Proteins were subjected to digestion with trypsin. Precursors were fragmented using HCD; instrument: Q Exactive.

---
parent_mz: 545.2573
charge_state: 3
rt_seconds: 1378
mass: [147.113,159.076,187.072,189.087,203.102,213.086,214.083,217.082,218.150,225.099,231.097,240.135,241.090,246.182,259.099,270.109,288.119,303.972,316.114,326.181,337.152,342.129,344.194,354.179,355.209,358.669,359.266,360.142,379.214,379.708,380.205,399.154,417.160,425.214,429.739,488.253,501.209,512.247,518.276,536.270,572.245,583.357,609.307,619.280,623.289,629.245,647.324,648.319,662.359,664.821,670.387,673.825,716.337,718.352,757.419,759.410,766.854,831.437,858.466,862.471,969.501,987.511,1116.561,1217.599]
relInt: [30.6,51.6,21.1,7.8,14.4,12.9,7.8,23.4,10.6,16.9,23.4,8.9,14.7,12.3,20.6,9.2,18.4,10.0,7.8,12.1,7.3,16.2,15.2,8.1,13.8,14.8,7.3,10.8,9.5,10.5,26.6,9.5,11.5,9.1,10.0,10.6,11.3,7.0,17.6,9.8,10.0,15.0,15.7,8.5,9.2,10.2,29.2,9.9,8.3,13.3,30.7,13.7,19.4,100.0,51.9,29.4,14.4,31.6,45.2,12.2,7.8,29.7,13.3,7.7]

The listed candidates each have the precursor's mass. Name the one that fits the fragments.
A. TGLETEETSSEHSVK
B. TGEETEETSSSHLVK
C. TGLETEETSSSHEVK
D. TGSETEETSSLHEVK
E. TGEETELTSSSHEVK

B, that is, TGEETEETSSSHLVK.

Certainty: 99%
Assignments:
- y1+, 147.113
- y2+, 246.182
- y3+, 359.266
- y5+, 583.357
- y6+, 670.387
- y7+, 757.419
- y7++, 379.214
- y8+, 858.466
- y8++, 429.739
- y9+, 987.511
- y10+, 1116.561
- y11+, 1217.599
- y11++, 609.307
- y12++, 673.825
- y14++, 766.854
- b2+, 159.076
- b3+, 288.119
- b4+, 417.160
- y9-H2O+, 969.501
- y12-H2O++, 664.821
- b3-H2O+, 270.109
- b4-H2O+, 399.154
- b6-H2O+, 629.245
- int. GEE, 316.114
- int. EET-H2O, 342.129
- int. EET, 360.142
- int. SSHL, 425.214